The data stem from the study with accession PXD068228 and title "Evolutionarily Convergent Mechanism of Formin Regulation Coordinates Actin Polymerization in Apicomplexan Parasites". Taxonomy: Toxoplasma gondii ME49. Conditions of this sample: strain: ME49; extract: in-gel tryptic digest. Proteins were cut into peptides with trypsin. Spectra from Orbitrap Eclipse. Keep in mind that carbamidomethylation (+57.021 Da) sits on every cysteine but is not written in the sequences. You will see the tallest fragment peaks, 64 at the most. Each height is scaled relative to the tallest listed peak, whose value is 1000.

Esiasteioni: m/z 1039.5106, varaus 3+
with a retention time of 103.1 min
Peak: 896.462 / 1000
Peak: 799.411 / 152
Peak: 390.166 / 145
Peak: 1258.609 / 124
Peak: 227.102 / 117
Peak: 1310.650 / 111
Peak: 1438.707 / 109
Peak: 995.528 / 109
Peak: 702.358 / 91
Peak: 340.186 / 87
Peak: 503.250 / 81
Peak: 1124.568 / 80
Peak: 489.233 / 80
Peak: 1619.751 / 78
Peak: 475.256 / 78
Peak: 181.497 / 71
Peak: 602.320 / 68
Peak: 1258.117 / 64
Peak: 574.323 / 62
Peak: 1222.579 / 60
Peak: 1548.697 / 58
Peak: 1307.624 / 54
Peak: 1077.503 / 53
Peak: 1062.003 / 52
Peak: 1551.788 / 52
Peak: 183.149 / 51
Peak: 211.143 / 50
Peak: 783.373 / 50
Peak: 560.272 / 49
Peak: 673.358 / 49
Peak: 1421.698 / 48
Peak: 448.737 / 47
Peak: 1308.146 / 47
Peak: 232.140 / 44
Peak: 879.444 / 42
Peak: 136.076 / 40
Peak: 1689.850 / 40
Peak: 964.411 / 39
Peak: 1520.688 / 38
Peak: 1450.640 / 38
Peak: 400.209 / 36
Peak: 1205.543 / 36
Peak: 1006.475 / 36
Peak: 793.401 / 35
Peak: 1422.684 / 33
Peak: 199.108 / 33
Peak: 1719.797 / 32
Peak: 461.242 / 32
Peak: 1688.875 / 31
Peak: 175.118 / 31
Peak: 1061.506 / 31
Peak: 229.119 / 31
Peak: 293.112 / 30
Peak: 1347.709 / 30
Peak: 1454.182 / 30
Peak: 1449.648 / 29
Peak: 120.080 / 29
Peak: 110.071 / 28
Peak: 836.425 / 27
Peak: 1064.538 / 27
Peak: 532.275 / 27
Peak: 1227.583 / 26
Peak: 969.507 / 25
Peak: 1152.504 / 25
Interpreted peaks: 110.071 (imm. H), 120.080 (imm. F), 136.076 (imm. Y), 175.118 (y1), 183.149 (a2), 199.108 (internal-PE-CO), 211.143 (b2), 227.102 (internal-PE), 229.119 (internal-EV), 232.140 (y2), 293.112 (internal-EY), 340.186 (b3), 390.166 (internal-PEY), 400.209 (y7^2+), 448.737 (y8^2+), 475.256 (a4), 489.233 (internal-PEYV), 503.250 (b4), 560.272 (internal-PEYVA), 574.323 (a5), 602.320 (b5), 673.358 (b6), 702.358 (y6), 783.373 (b14^2+), 799.411 (y7), 836.425 (y14-NH3^2+), 879.444 (y8-NH3), 896.462 (y8), 995.528 (y9), 1061.506 (b18^2+), 1062.003 (y18^2+), 1124.568 (y10), 1222.579 (y21^2+), 1258.117 (y22^2+), 1258.609 (y22^2+ iso1), 1307.624 (y23^2+), 1310.650 (y11), 1421.698 (y12-NH3), 1438.707 (y12), 1551.788 (y13), 1688.875 (y14)
Call: LPEYVAGTYYAAEHIQWEVPPPPFEGR - almost certain, 99%
Modified residues: none
Formula: C148H206N34O41
Intensity explained: 80%
Bonds covered: 17 of 26
Protein: Peptidase, M28 family protein (TGME49_225850, S8F0T7)
Observed mass: 3115.510 Da
Stretches of unproven order: L1-P2, G7-Y9, Y10-E13, P22-E25